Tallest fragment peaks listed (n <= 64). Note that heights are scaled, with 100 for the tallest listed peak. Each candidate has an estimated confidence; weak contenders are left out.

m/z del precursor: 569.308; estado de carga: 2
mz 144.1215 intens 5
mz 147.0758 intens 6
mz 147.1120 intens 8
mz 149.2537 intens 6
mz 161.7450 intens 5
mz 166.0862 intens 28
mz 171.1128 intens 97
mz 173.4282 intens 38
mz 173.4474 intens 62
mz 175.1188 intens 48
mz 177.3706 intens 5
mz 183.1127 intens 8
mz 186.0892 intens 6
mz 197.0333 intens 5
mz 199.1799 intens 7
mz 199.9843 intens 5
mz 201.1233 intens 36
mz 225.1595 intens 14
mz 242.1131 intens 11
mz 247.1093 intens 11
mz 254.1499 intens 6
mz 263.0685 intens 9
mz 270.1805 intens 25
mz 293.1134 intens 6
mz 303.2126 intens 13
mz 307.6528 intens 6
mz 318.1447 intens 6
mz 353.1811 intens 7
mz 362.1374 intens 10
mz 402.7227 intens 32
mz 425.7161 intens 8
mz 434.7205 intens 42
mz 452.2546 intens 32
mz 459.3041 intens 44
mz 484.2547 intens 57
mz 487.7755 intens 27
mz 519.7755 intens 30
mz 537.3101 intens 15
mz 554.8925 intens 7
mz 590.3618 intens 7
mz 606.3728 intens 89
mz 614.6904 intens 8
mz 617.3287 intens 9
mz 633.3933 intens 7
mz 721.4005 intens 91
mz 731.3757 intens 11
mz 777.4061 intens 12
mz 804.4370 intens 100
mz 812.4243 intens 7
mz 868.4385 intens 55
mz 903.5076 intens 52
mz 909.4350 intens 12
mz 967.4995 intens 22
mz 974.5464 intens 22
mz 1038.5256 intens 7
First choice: VAVM[Oxidation]DFGVKR
Confidence in the match: 99%
PTMs: oxidation on M4; Chemical formula: C50H84N14O14S; Protein: Carbamoyl phosphate synthase small chain (carA, Q181J1); Protein positions: 171-180; Precursor neutral mass: 1136.601 Da; Residues the ladder does not order: G7-V8
What each peak is:
mz 144.1215 intens 5 unknown
mz 147.0758 intens 6 unknown
mz 147.1120 intens 8 unknown
mz 149.2537 intens 6 unknown
mz 161.7450 intens 5 unknown
mz 166.0862 intens 28 unknown
mz 171.1128 intens 97 b2
mz 173.4282 intens 38 unknown
mz 173.4474 intens 62 unknown
mz 175.1188 intens 48 y1
mz 177.3706 intens 5 unknown
mz 183.1127 intens 8 unknown
mz 186.0892 intens 6 unknown
mz 197.0333 intens 5 unknown
mz 199.1799 intens 7 unknown
mz 199.9843 intens 5 unknown
mz 201.1233 intens 36 unknown
mz 225.1595 intens 14 unknown
mz 242.1131 intens 11 unknown
mz 247.1093 intens 11 internal-VM[Oxidation]
mz 254.1499 intens 6 unknown
mz 263.0685 intens 9 internal-M[Oxidation]D
mz 270.1805 intens 25 b3
mz 293.1134 intens 6 unknown
mz 303.2126 intens 13 y2
mz 307.6528 intens 6 unknown
mz 318.1447 intens 6 unknown
mz 353.1811 intens 7 unknown
mz 362.1374 intens 10 internal-VM[Oxidation]D
mz 402.7227 intens 32 y7-64^2
mz 425.7161 intens 8 y7-18^2
mz 434.7205 intens 42 y7^2
mz 452.2546 intens 32 y8-64^2
mz 459.3041 intens 44 y4
mz 484.2547 intens 57 y8^2
mz 487.7755 intens 27 y9-64^2
mz 519.7755 intens 30 y9^2
mz 537.3101 intens 15 p-64^2
mz 554.8925 intens 7 unknown
mz 590.3618 intens 7 unknown
mz 606.3728 intens 89 y5
mz 614.6904 intens 8 unknown
mz 617.3287 intens 9 unknown
mz 633.3933 intens 7 unknown
mz 721.4005 intens 91 y6
mz 731.3757 intens 11 unknown
mz 777.4061 intens 12 unknown
mz 804.4370 intens 100 y7-64
mz 812.4243 intens 7 unknown
mz 868.4385 intens 55 y7
mz 903.5076 intens 52 y8-64
mz 909.4350 intens 12 unknown
mz 967.4995 intens 22 y8
mz 974.5464 intens 22 y9-64
mz 1038.5256 intens 7 y9

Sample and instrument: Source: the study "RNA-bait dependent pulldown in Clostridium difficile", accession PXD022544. The sample was prepared from Clostridioides difficile 630. Recorded for this sample: strain: 630; material: cell lysate; extract: RNA-bait pull-down eluate (streptavidin beads). Proteins were subjected to digestion with trypsin. Mass spectrometer Orbitrap Fusion, fragmentation HCD.